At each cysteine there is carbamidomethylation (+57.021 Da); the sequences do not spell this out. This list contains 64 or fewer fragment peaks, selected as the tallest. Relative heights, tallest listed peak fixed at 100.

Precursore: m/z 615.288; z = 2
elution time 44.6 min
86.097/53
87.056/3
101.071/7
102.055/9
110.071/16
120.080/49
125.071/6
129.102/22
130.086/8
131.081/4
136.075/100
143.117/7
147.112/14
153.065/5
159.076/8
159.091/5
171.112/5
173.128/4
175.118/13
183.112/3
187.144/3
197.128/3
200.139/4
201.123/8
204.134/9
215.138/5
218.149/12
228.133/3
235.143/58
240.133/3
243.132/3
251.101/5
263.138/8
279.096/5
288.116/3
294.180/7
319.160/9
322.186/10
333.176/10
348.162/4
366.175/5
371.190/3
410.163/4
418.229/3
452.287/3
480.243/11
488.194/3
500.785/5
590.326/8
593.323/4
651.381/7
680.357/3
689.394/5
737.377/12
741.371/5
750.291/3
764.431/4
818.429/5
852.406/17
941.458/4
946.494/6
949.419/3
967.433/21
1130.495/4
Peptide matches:
  VYDN[Deamidated]GSLFDAK [0.99]
Intensity explained: 65% | Bonds covered: 10 of 10 | Order not fixed by the main ion series: none
Peaks accounted for: 147.112 = y1; 218.149 = y2; 333.176 = y3; 480.243 = y4; 593.323 = y5; 680.357 = y6; 737.377 = y7; 852.406 = y8; 967.433 = y9; 1130.495 = y10; 263.138 = b2; 129.102 = y1-H2O; 130.086 = y1-NH3; 200.139 = y2-H2O; 201.123 = y2-NH3; 949.419 = y9-H2O; 235.143 = a2; 251.101 = internal YD-CO; 279.096 = internal YD; 86.097 = Imm-L/I; 120.080 = Imm-F; 136.075 = Imm-Y

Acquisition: Species of origin: Phaeodactylum tricornutum. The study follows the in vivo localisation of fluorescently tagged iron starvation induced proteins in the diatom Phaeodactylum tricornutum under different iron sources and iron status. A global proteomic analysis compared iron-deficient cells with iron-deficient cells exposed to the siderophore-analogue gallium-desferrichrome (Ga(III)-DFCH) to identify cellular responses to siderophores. Sample details: material: cells. Enzyme: trypsin. The instrument used was Q Exactive Plus.